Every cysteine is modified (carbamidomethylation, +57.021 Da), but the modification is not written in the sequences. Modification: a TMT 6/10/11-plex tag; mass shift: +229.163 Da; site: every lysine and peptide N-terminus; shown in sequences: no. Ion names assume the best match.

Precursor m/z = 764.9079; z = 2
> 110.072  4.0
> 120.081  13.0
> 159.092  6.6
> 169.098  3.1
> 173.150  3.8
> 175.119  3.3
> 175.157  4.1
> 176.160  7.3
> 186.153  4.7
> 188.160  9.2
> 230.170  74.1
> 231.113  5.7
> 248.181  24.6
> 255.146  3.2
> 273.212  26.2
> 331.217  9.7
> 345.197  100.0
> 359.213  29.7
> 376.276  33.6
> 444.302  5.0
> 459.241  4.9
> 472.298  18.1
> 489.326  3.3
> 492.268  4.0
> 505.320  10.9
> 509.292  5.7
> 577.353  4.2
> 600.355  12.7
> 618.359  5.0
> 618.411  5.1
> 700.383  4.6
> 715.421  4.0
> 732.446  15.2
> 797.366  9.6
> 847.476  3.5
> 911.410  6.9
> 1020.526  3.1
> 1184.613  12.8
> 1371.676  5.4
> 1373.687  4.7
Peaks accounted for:
120.081 → immonium F
159.092 → immonium W
230.170 → whole tag
345.197 → b1
376.276 → y1
492.268 → b2
505.320 → y2
618.411 → y3
715.421 → y4-NH3
732.446 → y4
797.366 → b4
847.476 → y5
911.410 → b5
1020.526 → y6-NH3
1184.613 → y7
Putative IDs:
  DFW(kyn)DNLEK (confidence 0.90)
Error: +2.4 ppm | Matched intensity: 59% | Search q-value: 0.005 | Species: Mus musculus | Observed mass: 1527.801 Da | Stretches of unproven order: none

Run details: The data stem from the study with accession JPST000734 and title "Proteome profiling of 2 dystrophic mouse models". The sample analysed here came from Mus musculus. The sample: strain: C57BL/6 background; material: tibialis anterior muscle; health: mixed: healthy and Duchenne muscular dystrophy models; multiplexed genotypes: wild type, mdx, mdx52 (3 mice each); fraction: IEF fraction 08. Proteolytic enzyme: trypsin. Setup: Q Exactive, HCD.